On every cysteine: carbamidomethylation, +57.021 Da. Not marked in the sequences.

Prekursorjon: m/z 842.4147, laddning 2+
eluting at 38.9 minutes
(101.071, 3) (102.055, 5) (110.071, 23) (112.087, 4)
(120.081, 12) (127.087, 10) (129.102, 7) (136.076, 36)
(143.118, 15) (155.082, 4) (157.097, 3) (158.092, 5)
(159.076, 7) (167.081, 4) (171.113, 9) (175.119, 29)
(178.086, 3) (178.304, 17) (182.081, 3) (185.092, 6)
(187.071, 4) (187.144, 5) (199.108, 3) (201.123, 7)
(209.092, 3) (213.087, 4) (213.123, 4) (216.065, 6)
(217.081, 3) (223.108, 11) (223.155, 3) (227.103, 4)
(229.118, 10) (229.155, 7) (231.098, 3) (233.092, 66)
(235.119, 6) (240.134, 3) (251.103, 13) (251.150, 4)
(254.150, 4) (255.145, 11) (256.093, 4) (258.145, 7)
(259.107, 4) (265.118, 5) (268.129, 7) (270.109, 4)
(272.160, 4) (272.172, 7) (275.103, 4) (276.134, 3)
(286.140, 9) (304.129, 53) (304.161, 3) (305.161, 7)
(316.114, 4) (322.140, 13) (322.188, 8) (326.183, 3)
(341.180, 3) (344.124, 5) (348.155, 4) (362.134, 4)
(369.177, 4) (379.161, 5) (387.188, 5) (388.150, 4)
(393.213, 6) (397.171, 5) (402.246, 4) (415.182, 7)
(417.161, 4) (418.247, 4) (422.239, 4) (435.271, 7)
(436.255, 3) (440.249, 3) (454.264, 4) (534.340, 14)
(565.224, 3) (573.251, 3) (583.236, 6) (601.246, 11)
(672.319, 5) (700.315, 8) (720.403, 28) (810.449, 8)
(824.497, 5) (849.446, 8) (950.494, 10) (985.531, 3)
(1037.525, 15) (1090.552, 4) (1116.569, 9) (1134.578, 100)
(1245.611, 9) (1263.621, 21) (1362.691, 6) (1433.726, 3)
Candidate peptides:
* YSAVEPSTEGEVIFR [99%]
Mods: none | Formula: C75H114N18O26 | Calculated mass: 1682.8152 Da | Precursor mass error: -0.2 ppm | Share of listed intensity explained: 71% | From protein: Laminin subunit beta-1 (O3P69_007682, A0AAW0UY27) | Organism: Scylla paramamosain
Assignments:
ion	m/z
Imm-E	102.055
Imm-R-NH3	112.087
Imm-F	120.081
Imm-Y	136.076
int. AV-CO	143.118
int. PS-CO	157.097
y(1)-NH3	158.092
int. SA	159.076
int. PS-H2O	167.081
int. AV	171.113
y(1)	175.119
int. PS	185.092
int. EG	187.071
int. EP-CO	199.108
int. VE-CO	201.123
int. EP-H2O	209.092
int. TE-H2O	213.087
a(2)	223.108
int. EP	227.103
int. VE	229.118
int. TE	231.098
b(2)-H2O	233.092
int. SAV-H2O	240.134
b(2)	251.103
int. SAV	258.145
int. PST-H2O	268.129
int. PST	286.140
b(3)-H2O	304.129
y(2)-NH3	305.161
int. EGE	316.114
b(3)	322.140
y(2)	322.188
int. SAVE	387.188
int. EPST	415.182
int. TEGE	417.161
y(3)-NH3	418.247
y(3)	435.271
y(4)	534.340
int. PSTEGE	601.246
y(6)	720.403
y(7)	849.446
y(8)	950.494
y(9)	1037.525
y(10)-H2O	1116.569
y(10)	1134.578
y(11)-H2O	1245.611
y(11)	1263.621
y(12)	1362.691
y(13)	1433.726

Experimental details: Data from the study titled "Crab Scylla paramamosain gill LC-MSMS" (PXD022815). Sampled organism(s): Scylla paramamosain. Enzyme: trypsin. How were the spectra acquired? On Orbitrap Fusion Lumos, using HCD.